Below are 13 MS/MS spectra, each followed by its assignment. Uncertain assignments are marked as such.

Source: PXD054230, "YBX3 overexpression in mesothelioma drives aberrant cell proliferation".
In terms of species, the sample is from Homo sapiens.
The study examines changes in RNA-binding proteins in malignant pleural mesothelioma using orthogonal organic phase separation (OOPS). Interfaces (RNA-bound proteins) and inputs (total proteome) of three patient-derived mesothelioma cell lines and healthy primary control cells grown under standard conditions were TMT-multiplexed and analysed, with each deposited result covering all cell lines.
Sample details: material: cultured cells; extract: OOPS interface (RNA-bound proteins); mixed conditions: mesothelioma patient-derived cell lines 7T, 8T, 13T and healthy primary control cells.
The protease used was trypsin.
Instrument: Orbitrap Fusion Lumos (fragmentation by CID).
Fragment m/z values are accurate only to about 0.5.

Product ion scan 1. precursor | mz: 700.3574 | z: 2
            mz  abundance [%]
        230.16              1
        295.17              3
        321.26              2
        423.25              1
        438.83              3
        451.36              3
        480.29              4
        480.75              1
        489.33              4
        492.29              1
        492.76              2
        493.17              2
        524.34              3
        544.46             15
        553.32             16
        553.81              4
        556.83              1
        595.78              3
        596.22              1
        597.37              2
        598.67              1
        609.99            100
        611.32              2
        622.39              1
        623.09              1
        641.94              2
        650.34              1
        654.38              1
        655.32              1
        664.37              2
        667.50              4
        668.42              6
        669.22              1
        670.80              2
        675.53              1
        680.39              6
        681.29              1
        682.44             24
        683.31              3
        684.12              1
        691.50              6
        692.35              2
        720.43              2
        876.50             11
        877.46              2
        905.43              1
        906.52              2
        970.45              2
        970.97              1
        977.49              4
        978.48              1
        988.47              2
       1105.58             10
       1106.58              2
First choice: [TMTpro]-EMDPVTQLY (0.85); alternatively other (0.15)
Mods: a TMTpro tag on the N-terminus
Protein: CD166 antigen (ALCAM, Q13740)
Cleavage: one end was not made by the enzyme
Interpreted peaks: y2 = 295.17, y4 = 524.34, b3 = 680.39, b3 13C = 681.29, precursor-H2O(2+) = 691.50, y6 = 720.43, b5 = 876.50, b5 13C = 877.46, b6 = 977.49, b6 13C = 978.48, b7 = 1105.58, b7 13C = 1106.58

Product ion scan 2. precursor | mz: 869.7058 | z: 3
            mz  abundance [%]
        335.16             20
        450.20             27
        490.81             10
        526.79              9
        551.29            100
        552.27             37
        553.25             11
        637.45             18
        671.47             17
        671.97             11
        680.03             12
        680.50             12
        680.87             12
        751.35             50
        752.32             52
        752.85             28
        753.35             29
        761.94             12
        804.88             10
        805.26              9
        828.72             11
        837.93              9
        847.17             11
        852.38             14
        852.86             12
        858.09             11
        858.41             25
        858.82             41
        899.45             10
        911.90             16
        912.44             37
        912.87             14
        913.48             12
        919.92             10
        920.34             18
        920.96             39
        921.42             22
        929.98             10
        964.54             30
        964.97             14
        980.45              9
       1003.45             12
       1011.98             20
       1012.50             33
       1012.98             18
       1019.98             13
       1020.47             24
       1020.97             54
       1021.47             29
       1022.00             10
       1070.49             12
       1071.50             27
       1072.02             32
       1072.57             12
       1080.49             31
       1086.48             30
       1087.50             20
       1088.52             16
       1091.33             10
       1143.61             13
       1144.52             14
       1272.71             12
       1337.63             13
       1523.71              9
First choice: [TMTpro]-N[Deamidated]GQTNC[Carbamidomethyl]YQSYSTM[Oxidation]SITDC[Carbamidomethyl]R (0.75); alternatively [TMTpro]-NGQTN[Deamidated]C[Carbamidomethyl]YQSYSTM[Oxidation]SITDC[Carbamidomethyl]R (0.10); alternatively other (0.15)
Protein: Ribonuclease pancreatic (RNASE1, P61823)
Interpreted peaks for the first candidate: y2 = 335.16, y3 = 450.20, y4 = 551.29, y4 13C = 552.27, b9(2+) = 680.03, y6 = 751.35, b10-H2O(2+) = 752.32, b11(2+) = 804.88, b13-H2O(2+) = 919.92, b6 = 980.45, b15-H2O(2+) = 1019.98, b16-H2O(2+) = 1070.49, y9 = 1086.48, y9 13C = 1087.50, b7 = 1143.61

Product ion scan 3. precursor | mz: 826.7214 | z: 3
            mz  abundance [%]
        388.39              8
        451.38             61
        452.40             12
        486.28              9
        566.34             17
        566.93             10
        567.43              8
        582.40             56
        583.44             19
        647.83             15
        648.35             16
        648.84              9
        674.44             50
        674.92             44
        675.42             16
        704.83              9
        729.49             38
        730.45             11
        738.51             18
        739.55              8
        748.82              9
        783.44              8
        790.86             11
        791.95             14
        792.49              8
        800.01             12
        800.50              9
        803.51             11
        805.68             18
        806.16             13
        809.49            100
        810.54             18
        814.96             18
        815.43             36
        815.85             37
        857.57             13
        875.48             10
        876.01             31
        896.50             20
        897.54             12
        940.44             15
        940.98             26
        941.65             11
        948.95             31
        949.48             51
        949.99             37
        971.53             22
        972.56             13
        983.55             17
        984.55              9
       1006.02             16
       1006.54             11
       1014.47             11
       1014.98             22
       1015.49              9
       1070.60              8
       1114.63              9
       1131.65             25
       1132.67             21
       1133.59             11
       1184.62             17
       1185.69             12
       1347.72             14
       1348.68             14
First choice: [TMTpro]-SSTSAASSSNYC[Carbamidomethyl]NQM[Oxidation]MK[TMTpro] (0.95)
Mods: a TMTpro tag on the N-terminus, carbamidomethylation on C12, oxidation on M15 and a TMTpro tag on K17
Protein: Ribonuclease pancreatic (RNASE1, P61823)
Cleavage: one end was not made by the enzyme
Interpreted peaks: y1 = 451.38, y1 13C = 452.40, y5(2+) = 486.28, y6(2+) = 566.34, y2 = 582.40, y2 13C = 583.44, y7(2+) = 647.83, b11(2+) = 674.44, y8(2+) = 704.83, y3 = 729.49, y3 13C = 730.45, b5 = 738.51, b5 13C = 739.55, y10(2+) = 791.95, b6 = 809.49, b6 13C = 810.54, y4 = 857.57, b14(2+) = 875.48, b7 = 896.50, b7 13C = 897.54, b15(2+) = 948.95, y14(2+) = 949.99, y5 = 971.53, y5 13C = 972.56, b8 = 983.55, b8 13C = 984.55, b16(2+) = 1014.47, b9 = 1070.60, y6 = 1131.65, y6 13C = 1132.67, b10 = 1184.62, b10 13C = 1185.69, b11 = 1347.72, b11 13C = 1348.68

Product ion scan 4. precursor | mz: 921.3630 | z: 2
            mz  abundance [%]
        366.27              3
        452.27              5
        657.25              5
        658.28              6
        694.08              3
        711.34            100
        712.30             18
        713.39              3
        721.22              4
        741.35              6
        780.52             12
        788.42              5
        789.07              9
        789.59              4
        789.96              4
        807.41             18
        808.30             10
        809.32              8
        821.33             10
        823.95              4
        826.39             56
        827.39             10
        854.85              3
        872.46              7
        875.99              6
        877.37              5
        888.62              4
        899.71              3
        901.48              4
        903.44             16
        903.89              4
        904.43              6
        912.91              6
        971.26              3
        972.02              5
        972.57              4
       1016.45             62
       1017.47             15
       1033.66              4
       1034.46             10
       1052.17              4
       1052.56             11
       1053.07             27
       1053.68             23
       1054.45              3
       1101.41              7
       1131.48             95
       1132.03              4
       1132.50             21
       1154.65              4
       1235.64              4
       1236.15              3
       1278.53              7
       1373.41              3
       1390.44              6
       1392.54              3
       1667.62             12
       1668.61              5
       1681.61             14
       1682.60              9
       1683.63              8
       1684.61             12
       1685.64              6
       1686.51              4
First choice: [TMTpro]-FC[Carbamidomethyl]EC[Carbamidomethyl]DN[Deamidated]FNC[Carbamidomethyl]DR (0.99)
Mods: a TMTpro tag on the N-terminus, carbamidomethylation on C2, carbamidomethylation on C4, deamidation on N6 and carbamidomethylation on C9
Protein: Integrin beta-1 (ITGB1, P05556)
Interpreted peaks: b1 = 452.27, y5 = 711.34, y5 13C = 712.30, b3 = 741.35, y6 = 826.39, y6 13C = 827.39, b4 = 901.48, b5 = 1016.45, b5 13C = 1017.47, y8 = 1101.41, b6 = 1131.48, b7 = 1278.53, y10-NH3 = 1373.41, y10 = 1390.44, b8 = 1392.54, b10 = 1667.62, b10 13C = 1668.61

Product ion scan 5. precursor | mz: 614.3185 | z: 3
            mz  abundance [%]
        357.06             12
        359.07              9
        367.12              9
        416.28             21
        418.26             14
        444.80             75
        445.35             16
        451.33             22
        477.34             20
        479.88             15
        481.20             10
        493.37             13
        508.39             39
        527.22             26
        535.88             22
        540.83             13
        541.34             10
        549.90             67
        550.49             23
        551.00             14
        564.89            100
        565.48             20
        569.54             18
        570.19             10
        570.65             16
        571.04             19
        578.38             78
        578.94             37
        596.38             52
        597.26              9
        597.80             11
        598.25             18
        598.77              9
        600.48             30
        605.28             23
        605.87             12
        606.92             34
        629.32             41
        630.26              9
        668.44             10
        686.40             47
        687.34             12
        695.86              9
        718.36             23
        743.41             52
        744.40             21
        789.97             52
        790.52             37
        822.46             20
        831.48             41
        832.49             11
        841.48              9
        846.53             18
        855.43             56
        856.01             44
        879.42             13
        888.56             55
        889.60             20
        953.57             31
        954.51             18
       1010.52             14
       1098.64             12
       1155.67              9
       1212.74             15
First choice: [TMTpro]-NSPDLGPIGGPPN[Deamidated]GML (0.85); alternatively other (0.15)
Mods: a TMTpro tag on the N-terminus and deamidation on N13
Protein: Pumilio homolog 2 (PUM2, Q8TB72)
Interpreted peaks: y4-NH3 = 418.26, b8-H2O(2+) = 540.83, b8(2+) = 549.90, b9-H2O(2+) = 569.54, b9(2+) = 578.38, b10(2+) = 606.92, y6 = 629.32, y6 13C = 630.26, y7 = 686.40, y7 13C = 687.34, b4 = 718.36, y8 = 743.41, y8 13C = 744.40, b14(2+) = 789.97, b5 = 831.48, b5 13C = 832.49, b15-H2O(2+) = 846.53, b15(2+) = 855.43, b6 = 888.56, b6 13C = 889.60, y10 = 953.57, y10 13C = 954.51, y11 = 1010.52, b8 = 1098.64, b9 = 1155.67, b10 = 1212.74

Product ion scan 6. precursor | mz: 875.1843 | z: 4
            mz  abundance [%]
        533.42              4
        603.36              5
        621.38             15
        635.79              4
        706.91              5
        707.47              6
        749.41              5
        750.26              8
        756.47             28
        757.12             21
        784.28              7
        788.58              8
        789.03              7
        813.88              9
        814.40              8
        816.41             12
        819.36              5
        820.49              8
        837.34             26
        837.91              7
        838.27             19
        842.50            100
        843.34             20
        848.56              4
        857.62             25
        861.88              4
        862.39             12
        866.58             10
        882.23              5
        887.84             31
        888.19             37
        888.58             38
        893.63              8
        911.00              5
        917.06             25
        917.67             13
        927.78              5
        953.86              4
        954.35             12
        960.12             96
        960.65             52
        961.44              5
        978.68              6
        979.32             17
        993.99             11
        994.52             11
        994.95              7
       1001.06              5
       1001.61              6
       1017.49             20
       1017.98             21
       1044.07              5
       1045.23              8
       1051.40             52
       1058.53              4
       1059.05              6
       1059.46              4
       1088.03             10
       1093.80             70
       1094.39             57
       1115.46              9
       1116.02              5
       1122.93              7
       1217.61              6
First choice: [TMTpro]-ESDTK[TMTpro]NEVN[Deamidated]GTSEDIK[TMTpro]SEGDTQSN (0.85); alternatively [TMTpro]-ESDTK[TMTpro]N[Deamidated]EVNGTSEDIK[TMTpro]SEGDTQSN (0.05)
Mods: a TMTpro tag on the N-terminus, a TMTpro tag on K5, deamidation on N9 and a TMTpro tag on K16
Protein: Luc7-like protein 3 (LUC7L3, O95232)
Interpreted peaks for the first candidate: y6 = 621.38, y7 = 750.26, b8(2+) = 756.47, y12(2+) or b9(2+) = 813.88, y8-H2O = 819.36, y8 = 837.34, b10(2+) = 842.50, y13(2+) = 857.62, b16(3+) = 888.19, b17(3+) = 917.06, b18(3+) = 960.12, y16(2+) = 993.99, b13(2+) = 1001.06, b20(3+) = 1017.49, b14(2+) = 1058.53, b22(3+) = 1093.80, b15(2+) = 1115.46

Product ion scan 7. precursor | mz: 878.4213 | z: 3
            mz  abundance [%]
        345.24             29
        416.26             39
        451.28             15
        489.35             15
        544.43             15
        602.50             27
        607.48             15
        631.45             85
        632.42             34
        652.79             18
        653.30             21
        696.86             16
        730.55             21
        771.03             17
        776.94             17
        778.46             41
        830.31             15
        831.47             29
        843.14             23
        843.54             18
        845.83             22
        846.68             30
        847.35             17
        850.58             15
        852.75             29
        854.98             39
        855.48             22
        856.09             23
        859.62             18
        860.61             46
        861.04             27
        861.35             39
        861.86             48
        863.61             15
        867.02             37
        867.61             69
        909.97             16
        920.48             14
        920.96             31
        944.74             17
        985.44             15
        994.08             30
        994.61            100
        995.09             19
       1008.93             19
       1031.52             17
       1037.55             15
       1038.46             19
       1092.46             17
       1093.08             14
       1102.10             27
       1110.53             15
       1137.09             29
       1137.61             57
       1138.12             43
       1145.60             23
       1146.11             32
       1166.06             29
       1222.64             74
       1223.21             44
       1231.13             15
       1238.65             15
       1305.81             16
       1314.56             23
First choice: [TMTpro]-AILQEN[Deamidated]GC[Carbamidomethyl]LSDSDM[Oxidation]FSQAGLR (0.90)
Mods: a TMTpro tag on the N-terminus, deamidation on N6, carbamidomethylation on C8 and oxidation on M14
Protein: Leucine-rich PPR motif-containing protein, mitochondrial (LRPPRC, P42704)
Interpreted peaks: y3 = 345.24, y4 = 416.26, b2 = 489.35, y5 = 544.43, b3 = 602.50, y6 = 631.45, y6 13C = 632.42, b4 = 730.55, y7 = 778.46, y15(2+) = 830.31, b13(2+) = 854.98, b5 = 859.62, b7 = 1031.52

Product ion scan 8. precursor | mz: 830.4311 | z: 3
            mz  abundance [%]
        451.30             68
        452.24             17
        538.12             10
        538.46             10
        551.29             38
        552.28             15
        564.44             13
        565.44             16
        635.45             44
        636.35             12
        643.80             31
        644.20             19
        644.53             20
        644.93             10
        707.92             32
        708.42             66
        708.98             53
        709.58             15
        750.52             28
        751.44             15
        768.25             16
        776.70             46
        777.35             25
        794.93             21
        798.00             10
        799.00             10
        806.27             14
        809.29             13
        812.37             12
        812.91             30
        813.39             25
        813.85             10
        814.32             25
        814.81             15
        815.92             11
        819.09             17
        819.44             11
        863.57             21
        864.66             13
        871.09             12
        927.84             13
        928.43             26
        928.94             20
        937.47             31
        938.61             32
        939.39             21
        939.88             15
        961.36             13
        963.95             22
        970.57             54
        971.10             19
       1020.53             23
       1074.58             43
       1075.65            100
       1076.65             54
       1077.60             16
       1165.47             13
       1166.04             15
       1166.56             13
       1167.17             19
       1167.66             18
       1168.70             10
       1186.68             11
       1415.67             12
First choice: [TMTpro]-MN[Deamidated]GTLDHPDQPDLDAIK[TMTpro] (0.99)
Mods: a TMTpro tag on the N-terminus, deamidation on N2 and a TMTpro tag on K17
Protein: CUGBP Elav-like family member 1 (CELF1, Q92879)
Interpreted peaks: y1 = 451.30, y1 13C = 452.24, b2 = 551.29, b2 13C = 552.28, y2 = 564.44, y3 = 635.45, y3 13C = 636.35, b9(2+) = 643.80, b10(2+) = 707.92, y10(2+) = 708.42, y4 = 750.52, y4 13C = 751.44, y11(2+) = 776.70, y5 = 863.57, y5 13C = 864.66, b14(2+) = 927.84, b6 = 937.47, b7 = 1074.58, y7 = 1075.65, y7 13C = 1076.65, y8-NH3 = 1186.68, y10 = 1415.67

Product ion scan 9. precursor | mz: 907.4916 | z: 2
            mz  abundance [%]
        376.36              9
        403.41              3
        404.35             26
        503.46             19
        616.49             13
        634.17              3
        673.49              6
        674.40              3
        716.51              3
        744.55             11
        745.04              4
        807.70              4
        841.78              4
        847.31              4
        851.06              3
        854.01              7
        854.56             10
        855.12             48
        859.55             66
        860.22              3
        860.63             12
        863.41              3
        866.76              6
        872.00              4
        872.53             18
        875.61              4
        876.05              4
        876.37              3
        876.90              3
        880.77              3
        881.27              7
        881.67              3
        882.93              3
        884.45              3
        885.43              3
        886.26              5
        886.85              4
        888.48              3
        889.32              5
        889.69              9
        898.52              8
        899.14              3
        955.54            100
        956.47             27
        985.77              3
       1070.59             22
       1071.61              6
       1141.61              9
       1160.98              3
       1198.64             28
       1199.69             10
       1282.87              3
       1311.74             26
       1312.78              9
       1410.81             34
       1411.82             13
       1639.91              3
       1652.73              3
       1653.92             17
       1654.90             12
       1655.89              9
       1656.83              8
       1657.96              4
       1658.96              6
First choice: [TMTpro]-VVLGAN[Deamidated]GTYSC[Carbamidomethyl]LVR (0.99)
Mods: a TMTpro tag on the N-terminus, deamidation on N6 and carbamidomethylation on C11
Protein: CD276 antigen (CD276, Q5ZPR3)
Interpreted peaks: a1 = 376.36, b1 = 404.35, b2 = 503.46, b3 = 616.49, b4 = 673.49, b4 13C = 674.40, a5 = 716.51, b5 = 744.55, b6 = 859.55, y8 = 955.54, y8 13C = 956.47, y9 = 1070.59, y9 13C = 1071.61, y10 = 1141.61, y11 = 1198.64, y11 13C = 1199.69, y12 = 1311.74, y12 13C = 1312.78, y13 = 1410.81, y13 13C = 1411.82, b13 = 1639.91

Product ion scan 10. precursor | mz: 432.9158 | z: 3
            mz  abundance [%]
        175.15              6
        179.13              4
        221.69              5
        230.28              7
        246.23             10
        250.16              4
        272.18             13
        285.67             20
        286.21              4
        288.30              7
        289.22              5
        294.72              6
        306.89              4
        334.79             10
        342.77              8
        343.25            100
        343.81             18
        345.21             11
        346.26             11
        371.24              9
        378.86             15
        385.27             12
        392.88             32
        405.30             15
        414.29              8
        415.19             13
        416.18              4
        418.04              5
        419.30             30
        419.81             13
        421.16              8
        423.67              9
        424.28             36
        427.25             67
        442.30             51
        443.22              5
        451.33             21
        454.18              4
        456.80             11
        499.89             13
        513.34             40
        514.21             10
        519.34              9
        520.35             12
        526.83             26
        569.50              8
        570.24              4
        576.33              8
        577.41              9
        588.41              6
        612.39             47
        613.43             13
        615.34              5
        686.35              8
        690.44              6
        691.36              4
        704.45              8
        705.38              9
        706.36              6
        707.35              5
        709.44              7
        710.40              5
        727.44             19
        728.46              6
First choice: [TMTpro]-HQN[Deamidated]VQLPR (0.98)
Mods: a TMTpro tag on the N-terminus and deamidation on N3
Protein: Polypyrimidine tract-binding protein 1 (PTBP1, P26599)
Interpreted peaks: y1 = 175.15, b1(2+) = 221.69, y2 = 272.18, b2(2+) = 285.67, y5(2+) = 306.89, b3(2+) = 343.25, y3 = 385.27, b4(2+) = 392.88, a1 = 414.29, precursor-H2O(3+) = 427.25, b1 = 442.30, b1 13C = 443.22, b5(2+) = 456.80, y4 or b6(2+) = 513.34, y5 = 612.39, y5 13C = 613.43, y6 = 727.44, y6 13C = 728.46

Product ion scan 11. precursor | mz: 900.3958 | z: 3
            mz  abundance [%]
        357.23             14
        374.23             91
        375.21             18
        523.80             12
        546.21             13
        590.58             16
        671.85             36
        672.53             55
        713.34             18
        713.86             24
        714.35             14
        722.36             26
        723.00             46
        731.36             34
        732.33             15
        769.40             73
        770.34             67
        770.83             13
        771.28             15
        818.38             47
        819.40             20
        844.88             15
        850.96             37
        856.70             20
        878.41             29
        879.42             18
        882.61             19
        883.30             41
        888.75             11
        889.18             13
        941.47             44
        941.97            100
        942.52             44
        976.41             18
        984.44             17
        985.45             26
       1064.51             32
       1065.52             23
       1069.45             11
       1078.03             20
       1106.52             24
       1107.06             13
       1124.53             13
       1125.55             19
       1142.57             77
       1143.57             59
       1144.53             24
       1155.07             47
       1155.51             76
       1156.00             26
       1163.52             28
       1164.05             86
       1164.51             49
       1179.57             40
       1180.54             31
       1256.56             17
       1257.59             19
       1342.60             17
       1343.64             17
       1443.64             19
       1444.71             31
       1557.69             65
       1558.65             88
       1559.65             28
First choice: [TMTpro]-NDQDTWDYTNPNLSGQGDPGSN (0.90)
Mods: a TMTpro tag on the N-terminus
Protein: Heterogeneous nuclear ribonucleoprotein L (HNRNPL, P14866)
Cleavage: one end was not made by the enzyme
Interpreted peaks: y4-NH3 = 357.23, y4 = 374.23, y4 13C = 375.21, y6 = 546.21, y8-H2O = 713.34, b9(2+) = 722.36, y8 = 731.36, y8 13C = 732.33, y9 = 818.38, y9 13C = 819.40, b5 = 878.41, b5 13C = 879.42, b13(2+) = 941.47, b14(2+) = 985.45, b6 = 1064.51, b6 13C = 1065.52, y12-H2O = 1124.53, y12-NH3 = 1125.55, y12 = 1142.57, y12 13C = 1143.57, b18(2+) = 1163.52, b7 = 1179.57, b7 13C = 1180.54, y13 = 1256.56, b8 = 1342.60, b8 13C = 1343.64, b9 = 1443.64, b10 = 1557.69

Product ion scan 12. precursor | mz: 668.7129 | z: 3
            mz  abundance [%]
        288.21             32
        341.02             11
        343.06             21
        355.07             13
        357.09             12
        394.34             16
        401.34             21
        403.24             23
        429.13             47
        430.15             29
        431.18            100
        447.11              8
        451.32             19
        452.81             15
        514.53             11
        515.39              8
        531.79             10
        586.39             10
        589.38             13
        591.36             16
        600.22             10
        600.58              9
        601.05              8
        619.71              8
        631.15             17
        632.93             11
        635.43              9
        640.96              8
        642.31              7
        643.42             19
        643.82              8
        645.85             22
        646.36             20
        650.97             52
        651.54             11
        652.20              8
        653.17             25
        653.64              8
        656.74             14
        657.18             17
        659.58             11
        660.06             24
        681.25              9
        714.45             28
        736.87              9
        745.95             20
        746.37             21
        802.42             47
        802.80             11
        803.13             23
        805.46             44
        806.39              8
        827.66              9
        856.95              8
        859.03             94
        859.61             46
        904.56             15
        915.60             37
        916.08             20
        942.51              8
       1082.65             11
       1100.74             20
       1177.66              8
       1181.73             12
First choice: [TMTpro]-QN[Deamidated]GTVVGTDIAELLLR (0.90); alternatively [TMTpro]-Q[Deamidated]NGTVVGTDIAELLLR (0.05)
Mods: a TMTpro tag on the N-terminus and deamidation on N2
Protein: Protein transport protein Sec16A (SEC16A, O15027)
Interpreted peaks for the first candidate: y2 = 288.21, y3 = 401.34, y4 = 514.53, b8(2+) = 531.79, b9(2+) = 589.38, y11(2+) = 600.22, y12-H2O(2+) = 640.96, y5 = 643.42, b10(2+) = 645.85, y6 = 714.45, b12-H2O(2+) = 736.87, b12(2+) = 746.37, b13(2+) = 802.42, b5 = 805.46, b5 13C = 806.39, y7 = 827.66, b14(2+) = 859.03, b6 = 904.56, b15(2+) = 915.60, y8 = 942.51, y10-H2O = 1082.65, y10 = 1100.74, b9 = 1177.66, y11-H2O = 1181.73

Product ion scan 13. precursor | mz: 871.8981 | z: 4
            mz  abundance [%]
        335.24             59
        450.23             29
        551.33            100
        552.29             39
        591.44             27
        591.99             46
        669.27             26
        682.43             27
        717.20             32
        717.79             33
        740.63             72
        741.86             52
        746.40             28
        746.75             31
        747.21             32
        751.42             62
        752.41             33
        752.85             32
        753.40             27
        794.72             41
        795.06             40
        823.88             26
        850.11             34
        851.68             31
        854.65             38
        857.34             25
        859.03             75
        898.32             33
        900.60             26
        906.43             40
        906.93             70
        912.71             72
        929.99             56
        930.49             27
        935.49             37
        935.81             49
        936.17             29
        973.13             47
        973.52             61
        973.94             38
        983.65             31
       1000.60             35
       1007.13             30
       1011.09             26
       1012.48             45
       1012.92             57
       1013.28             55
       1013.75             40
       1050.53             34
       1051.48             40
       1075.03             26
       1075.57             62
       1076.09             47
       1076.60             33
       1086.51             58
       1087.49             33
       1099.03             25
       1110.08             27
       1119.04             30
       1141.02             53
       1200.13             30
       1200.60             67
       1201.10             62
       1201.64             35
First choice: [TMTpro]-NVAC[Carbamidomethyl]K[TMTpro]N[Deamidated]GQTNC[Carbamidomethyl]YQSYSTM[Oxidation]SITDC[Carbamidomethyl]R via the M+1 peak (0.35); alternatively [TMTpro]-N[Deamidated]VAC[Carbamidomethyl]K[TMTpro]NGQTNC[Carbamidomethyl]YQSYSTM[Oxidation]SITDC[Carbamidomethyl]R via the M+1 peak (0.15); alternatively [TMTpro]-NVAC[Carbamidomethyl]K[TMTpro]NGQTN[Deamidated]C[Carbamidomethyl]YQSYSTM[Oxidation]SITDC[Carbamidomethyl]R via the M+1 peak (0.10); alternatively other (0.40)
Interpreted peaks for the first candidate: y2 = 335.24, y3 = 450.23, y4 = 551.33, y4 13C = 552.29, b5(2+) = 591.44, y6 = 751.42, y6 13C = 752.41, y7 = 898.32, y20(3+) = 912.71, y9 = 1086.51, y9 13C = 1087.49